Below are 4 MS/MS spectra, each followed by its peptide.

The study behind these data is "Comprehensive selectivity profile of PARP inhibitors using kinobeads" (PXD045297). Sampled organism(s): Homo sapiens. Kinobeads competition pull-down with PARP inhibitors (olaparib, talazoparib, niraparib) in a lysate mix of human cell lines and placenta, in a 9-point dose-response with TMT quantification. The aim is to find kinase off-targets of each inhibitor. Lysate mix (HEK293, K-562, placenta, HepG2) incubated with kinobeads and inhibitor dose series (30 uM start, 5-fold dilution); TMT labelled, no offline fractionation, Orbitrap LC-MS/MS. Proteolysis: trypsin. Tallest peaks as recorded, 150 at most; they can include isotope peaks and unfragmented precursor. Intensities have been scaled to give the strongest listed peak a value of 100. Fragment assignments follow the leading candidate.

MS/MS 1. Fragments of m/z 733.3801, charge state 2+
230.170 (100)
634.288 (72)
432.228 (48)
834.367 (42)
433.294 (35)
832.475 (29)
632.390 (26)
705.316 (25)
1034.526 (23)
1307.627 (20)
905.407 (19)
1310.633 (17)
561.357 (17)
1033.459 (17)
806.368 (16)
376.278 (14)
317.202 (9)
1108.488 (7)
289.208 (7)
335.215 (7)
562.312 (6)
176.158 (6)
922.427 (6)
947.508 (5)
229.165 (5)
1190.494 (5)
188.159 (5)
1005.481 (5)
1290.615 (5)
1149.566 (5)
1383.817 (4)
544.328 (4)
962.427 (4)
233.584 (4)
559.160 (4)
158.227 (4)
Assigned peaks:
  376.278 y1 +K[TMT6plex]
  433.294 y2 +G
  561.357 y3 +Q
  632.390 y4 +A
  832.475 y6 +AE
  947.508 y7 +D
  1034.526 y8 +S
  1149.566 y9 +D
  317.202 b1 +[TMT6plex]-S
  432.228 b2 +D
  634.288 b4 +SD
  705.316 b5 +A
  834.367 b6 +E
  905.407 b7 +A
  1033.459 b8 +Q
  544.328 y3-NH3
  289.208 a1
  806.368 a6
  230.170 whole tag
Best match: [TMT6plex]-SDSDAEAQGK[TMT6plex]
Probability: 99%
Next best: n/a
Share of listed intensity explained: 82%
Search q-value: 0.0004
Protein: 5'-AMP-activated protein kinase catalytic subunit alpha-1 (PRKAA1, Q13131)

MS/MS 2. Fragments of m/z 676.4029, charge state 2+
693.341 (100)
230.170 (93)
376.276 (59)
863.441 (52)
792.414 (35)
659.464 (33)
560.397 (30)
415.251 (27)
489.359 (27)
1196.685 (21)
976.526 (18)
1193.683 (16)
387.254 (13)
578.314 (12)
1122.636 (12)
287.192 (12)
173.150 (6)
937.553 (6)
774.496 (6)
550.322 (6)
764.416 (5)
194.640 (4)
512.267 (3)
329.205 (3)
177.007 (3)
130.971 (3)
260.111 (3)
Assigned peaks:
  376.276 y1 +K[TMT6plex]
  489.359 y2 +I
  560.397 y3 +A
  659.464 y4 +V
  774.496 y5 +D
  937.553 y6 +Y
  287.192 b1 +[TMT6plex]-G
  415.251 b2 +Q
  578.314 b3 +Y
  693.341 b4 +D
  792.414 b5 +V
  863.441 b6 +A
  976.526 b7 +I
  387.254 a2
  550.322 a3
  764.416 a5
  230.170 whole tag
Best match: [TMT6plex]-GQYDVAIK[TMT6plex]
Probability: 99%
Next best: n/a
Share of listed intensity explained: 88%
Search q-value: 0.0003
Protein: Tyrosine-protein kinase BTK (BTK, Q06187)

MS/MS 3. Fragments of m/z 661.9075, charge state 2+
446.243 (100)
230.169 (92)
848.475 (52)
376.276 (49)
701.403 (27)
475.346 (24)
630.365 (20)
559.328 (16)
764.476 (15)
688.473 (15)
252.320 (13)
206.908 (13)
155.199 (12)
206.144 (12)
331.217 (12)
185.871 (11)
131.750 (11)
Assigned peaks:
  376.276 y1 +K[TMT6plex]
  475.346 y2 +V
  331.217 b1 +[TMT6plex]-T
  446.243 b2 +D
  559.328 b3 +I
  630.365 b4 +A
  701.403 b5 +A
  848.475 b6 +F
  230.169 whole tag
Best match: [TMT6plex]-TDIAAFVK[TMT6plex]
Probability: 99%
Next best: n/a
Share of listed intensity explained: 79%
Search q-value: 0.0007
Protein: Dual specificity mitogen-activated protein kinase kinase 3 (MAP2K3, P46734)

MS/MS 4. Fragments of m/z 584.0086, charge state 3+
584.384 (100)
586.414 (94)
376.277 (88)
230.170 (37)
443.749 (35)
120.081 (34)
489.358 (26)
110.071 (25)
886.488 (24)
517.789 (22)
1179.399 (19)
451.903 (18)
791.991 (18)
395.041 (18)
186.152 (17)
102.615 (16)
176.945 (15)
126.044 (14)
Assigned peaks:
  376.277 y1 +K[TMT6plex]
  489.358 y2 +L
  586.414 y3 +P
  886.488 b6
  443.749 b6²⁺
  120.081 immonium F
  230.170 whole tag
Best match: [TMT6plex]-VRQSADFMPLK[TMT6plex]
Probability: 90%
Next best: n/a
Share of listed intensity explained: 55%
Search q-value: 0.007
Protein: Atypical kinase COQ8A, mitochondrial (COQ8A, Q8NI60)